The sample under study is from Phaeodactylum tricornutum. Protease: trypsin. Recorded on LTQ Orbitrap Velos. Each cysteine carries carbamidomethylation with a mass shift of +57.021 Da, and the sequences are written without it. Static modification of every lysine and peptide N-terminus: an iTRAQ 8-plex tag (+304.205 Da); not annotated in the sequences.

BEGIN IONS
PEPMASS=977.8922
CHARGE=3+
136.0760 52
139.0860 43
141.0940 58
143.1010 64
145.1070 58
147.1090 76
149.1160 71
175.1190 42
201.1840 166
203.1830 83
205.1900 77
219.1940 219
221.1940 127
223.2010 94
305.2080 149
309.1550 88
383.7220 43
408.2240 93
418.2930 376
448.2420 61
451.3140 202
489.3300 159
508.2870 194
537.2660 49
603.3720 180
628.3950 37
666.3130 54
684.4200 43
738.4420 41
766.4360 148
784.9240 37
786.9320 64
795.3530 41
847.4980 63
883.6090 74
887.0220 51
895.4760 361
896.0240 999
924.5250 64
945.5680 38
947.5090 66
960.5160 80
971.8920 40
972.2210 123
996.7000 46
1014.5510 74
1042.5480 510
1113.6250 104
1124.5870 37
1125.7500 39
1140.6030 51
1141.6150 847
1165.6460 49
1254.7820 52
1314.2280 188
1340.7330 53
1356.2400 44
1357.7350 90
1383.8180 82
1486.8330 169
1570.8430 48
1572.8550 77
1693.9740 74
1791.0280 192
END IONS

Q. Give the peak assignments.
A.
451.3140: y1+ +K
883.6090: y2+ +K
996.7000: y3+ +L
1125.7500: y4+ +E
1254.7820: y5+ +E
1383.8180: y6+ +E
1693.9740: y9+ +PNV
847.4980: y9++
1791.0280: y10+ +P
896.0240: y10++
945.5680: y11++ +V
418.2930: b1+ +L
489.3300: b2+ +A
603.3720: b3+ +N
766.4360: b4+ +Y
895.4760: b5+ +E
1042.5480: b6+ +F
1141.6150: b7+ +V
887.0220: y10-H2O++
1124.5870: b7-NH3+
738.4420: a4+
1014.5510: a6+
1113.6250: a7+
971.8920: prec-H2O+++
972.2210: prec-NH3+++
309.1550: int PPN
408.2240: int VPPN
537.2660: int PPNVE
136.0760: imm(Y)
305.2080: intact tag

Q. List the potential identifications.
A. LANYEFVPPNVEEELKK [near certain, 99%]